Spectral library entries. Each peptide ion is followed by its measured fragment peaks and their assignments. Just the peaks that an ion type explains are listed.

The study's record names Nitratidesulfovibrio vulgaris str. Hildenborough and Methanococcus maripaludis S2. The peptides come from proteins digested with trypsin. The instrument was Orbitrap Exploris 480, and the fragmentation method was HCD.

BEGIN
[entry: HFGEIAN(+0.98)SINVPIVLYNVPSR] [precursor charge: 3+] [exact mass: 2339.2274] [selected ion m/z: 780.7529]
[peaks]
102.056 7 (imm. E)
110.071 17 (imm. H)
120.081 20 (imm. F)
136.076 27 (imm. Y)
157.135 8 (internal IA-CO)
169.135 6 (internal VP-CO)
173.130 13 (internal SI-CO)
175.120 8 (y1)
183.149 31 (internal PI-CO)
185.130 6 (internal IA)
185.166 6 (internal IV-CO)
197.130 7 (internal VP)
201.124 16 (internal SI)
211.144 24 (internal PI)
213.162 6 (internal IV)
228.136 13 (internal IN)
285.136 6 (b2)
310.213 20 (internal VPI)
359.206 16 (y3)
441.255 6 (y4-NH3)
458.273 6 (y4)
476.736 9 (b9-H2O^2+)
572.318 17 (y5)
579.345 11 (y10^2+)
583.293 6 (b11-H2O^2+)
584.288 11 (b5)
592.297 21 (b11^2+)
640.823 6 (b12^2+)
655.318 17 (b6)
735.380 44 (y6)
770.357 8 (b7)
839.387 13 (b8-H2O)
848.462 40 (y7)
857.373 20 (b8)
947.535 38 (y8)
952.471 8 (b9-H2O)
970.466 16 (b9)
1060.623 15 (y9)
1084.512 44 (b10)
1157.671 100 (y10)
1183.584 36 (b11)
END
Probability correct: 99%

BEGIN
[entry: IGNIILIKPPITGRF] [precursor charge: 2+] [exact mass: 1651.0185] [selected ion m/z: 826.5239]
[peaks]
120.081 6 (imm. F)
143.119 4 (a2)
171.114 4 (b2)
187.145 5 (internal IT-CO)
199.181 6 (internal II-CO)
215.140 5 (internal IT)
227.176 6 (internal II)
285.157 28 (b3)
370.246 20 (a4)
398.241 31 (b4)
483.331 9 (a5)
511.325 25 (b5)
596.412 6 (a6)
607.383 14 (b6-NH3)
624.410 22 (b6)
627.901 7 (y11^2+)
690.402 4 (y6)
720.472 6 (b7-NH3)
737.493 6 (b7)
770.421 4 (y7-NH3)
787.449 100 (y7)
915.544 44 (y8)
1028.628 35 (y9)
1141.713 41 (y10)
1254.802 19 (y11)
END
Probability correct: 99%